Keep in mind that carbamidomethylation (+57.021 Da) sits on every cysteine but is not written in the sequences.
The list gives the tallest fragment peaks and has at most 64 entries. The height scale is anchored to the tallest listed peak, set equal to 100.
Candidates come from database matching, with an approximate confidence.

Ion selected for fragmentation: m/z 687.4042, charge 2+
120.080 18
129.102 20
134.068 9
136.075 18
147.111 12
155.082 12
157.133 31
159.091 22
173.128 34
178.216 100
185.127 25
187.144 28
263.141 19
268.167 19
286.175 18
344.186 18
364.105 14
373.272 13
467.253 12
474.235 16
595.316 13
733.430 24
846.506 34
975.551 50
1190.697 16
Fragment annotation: 147.111 is y1 | 733.430 is y6 | 846.506 is y7 | 975.551 is y8 | 185.127 is b2 | 286.175 is b3 | 129.102 is y1-H2O | 268.167 is b3-H2O | 157.133 is a2 | 474.235 is LSCL internal
Best hit: LATLELSCLLLK
ID confidence: 99%
Other contenders: none found
Modified residues: only the fixed ones | Chemical formula: C62H112N14O18S | Theoretical neutral mass: 1372.8000 Da | Error: -4.5 ppm | Cleavages seen: 6 of 11 | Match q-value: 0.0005 | Protein: Protein CLEC16A (CLEC16A, Q2KHT3) | Residues: 559-570 | Taxon: Homo sapiens | Neutral mass: 1372.794 Da | Residues the ladder does not order: L1-A2, S7-L11

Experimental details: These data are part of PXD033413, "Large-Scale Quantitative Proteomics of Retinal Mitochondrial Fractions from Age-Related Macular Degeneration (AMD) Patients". The sample under study is from Homo sapiens. Conditions of this sample: material: retinal pigment epithelium, organelle-enriched fraction; clinical group: early AMD (Minnesota Grading System stage 2). Protein cleavage by trypsin. Analysis was carried out on Orbitrap Fusion Lumos.